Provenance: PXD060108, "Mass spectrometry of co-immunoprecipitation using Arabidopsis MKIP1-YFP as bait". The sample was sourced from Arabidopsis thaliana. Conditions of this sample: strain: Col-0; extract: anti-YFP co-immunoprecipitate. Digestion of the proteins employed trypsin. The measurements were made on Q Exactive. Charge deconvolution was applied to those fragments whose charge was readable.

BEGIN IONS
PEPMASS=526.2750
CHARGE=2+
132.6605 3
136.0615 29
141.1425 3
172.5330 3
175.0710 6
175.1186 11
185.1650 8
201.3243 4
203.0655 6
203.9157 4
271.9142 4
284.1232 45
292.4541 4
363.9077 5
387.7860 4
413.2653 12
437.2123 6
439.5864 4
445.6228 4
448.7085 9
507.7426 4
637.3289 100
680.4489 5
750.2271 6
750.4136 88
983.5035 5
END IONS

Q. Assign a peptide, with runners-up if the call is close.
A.
  DSVISLFDR 99%

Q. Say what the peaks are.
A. 175.0710: a2; 175.1186: y1; 203.0655: b2; 284.1232: b3-H2O; 437.2123: y3; 637.3289: y5; 750.4136: y6

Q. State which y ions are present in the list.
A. y1, y3, y5 and y6.

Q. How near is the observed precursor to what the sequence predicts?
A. Error in ppm: +0.8 (calculated m/z 526.2746).

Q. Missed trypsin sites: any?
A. No missed sites.